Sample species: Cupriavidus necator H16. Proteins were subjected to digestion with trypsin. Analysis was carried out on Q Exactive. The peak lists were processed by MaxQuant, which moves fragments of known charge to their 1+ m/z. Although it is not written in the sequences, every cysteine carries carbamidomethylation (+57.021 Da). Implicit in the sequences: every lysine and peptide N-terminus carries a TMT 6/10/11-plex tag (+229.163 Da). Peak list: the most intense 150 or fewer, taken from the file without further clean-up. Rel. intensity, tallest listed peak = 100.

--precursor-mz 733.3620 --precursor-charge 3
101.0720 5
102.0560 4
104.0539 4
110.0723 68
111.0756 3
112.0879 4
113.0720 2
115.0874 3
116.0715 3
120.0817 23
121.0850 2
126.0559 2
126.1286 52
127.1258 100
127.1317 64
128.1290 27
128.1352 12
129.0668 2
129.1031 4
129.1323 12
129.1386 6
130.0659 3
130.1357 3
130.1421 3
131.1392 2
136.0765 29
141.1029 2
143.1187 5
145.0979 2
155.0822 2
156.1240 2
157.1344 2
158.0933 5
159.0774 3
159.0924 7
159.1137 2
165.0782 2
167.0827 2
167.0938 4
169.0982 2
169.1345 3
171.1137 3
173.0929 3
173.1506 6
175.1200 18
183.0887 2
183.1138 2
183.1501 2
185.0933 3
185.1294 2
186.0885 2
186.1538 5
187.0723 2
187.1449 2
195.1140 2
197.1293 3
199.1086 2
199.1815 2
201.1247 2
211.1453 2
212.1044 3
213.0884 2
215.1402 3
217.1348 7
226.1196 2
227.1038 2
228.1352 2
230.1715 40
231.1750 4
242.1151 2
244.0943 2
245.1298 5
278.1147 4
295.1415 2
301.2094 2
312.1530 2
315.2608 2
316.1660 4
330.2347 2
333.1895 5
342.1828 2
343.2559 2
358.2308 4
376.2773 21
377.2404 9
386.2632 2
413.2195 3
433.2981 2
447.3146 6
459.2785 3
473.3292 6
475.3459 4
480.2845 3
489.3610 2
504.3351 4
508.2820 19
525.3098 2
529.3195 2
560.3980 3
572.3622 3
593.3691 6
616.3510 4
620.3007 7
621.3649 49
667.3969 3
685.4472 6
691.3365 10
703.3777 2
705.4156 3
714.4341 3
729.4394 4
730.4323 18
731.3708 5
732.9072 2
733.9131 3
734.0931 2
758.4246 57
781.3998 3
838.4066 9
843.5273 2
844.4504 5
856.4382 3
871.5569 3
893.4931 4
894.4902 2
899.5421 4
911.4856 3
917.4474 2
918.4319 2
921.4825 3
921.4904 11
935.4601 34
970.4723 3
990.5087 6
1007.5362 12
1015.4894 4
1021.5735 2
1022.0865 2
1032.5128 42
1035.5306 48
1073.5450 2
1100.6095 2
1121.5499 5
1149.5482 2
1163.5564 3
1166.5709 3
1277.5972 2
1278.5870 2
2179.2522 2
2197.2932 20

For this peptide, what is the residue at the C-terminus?
Arginine, R.

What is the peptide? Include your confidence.
FMLHYNMPPFATGETGR [99%]

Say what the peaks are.
102.0560 immonium E, 104.0539 immonium M, 110.0723 immonium H, 111.0756 immonium H+i, 112.0879 immonium R-NH3, 120.0817 immonium F, 121.0850 immonium F+i, 126.1286 reporter ion, 127.1258 reporter ion, 127.1317 reporter ion, 128.1290 reporter ion, 128.1352 reporter ion, 129.1323 reporter ion, 129.1386 reporter ion, 130.1357 reporter ion, 130.1421 reporter ion, 131.1392 reporter ion, 136.0765 immonium Y, 145.0979 internal AT-CO, 155.0822 internal AT-H2O, 158.0933 y_1-NH3, 159.0774 internal TG, 173.0929 internal AT, 175.1200 y_1, 187.0723 internal GE, 195.1140 internal PP, 217.1348 internal PF-CO, 230.1715 whole tag, 231.1750 whole tag+i, 245.1298 internal PF, 278.1147 internal YN, 316.1660 y_3-NH3, 333.1895 y_3, 342.1828 internal PPF, 377.2404 b_1, 413.2195 internal PPFA, 480.2845 a_2, 508.2820 b_2, 593.3691 a_3, 620.3007 y_6, 621.3649 b_3, 691.3365 y_7, 730.4323 a_4, 758.4246 b_4, 838.4066 y_8, 893.4931 a_5, 894.4902 a_5+i, 917.4474 y_9-H2O, 918.4319 y_9-NH3, 921.4825 b_5, 935.4601 y_9, 1007.5362 a_6, 1015.4894 y_10-NH3, 1032.5128 y_10, 1035.5306 b_6, 1149.5482 b_7-NH3, 1163.5564 y_11, 1166.5709 b_7, 1277.5972 y_12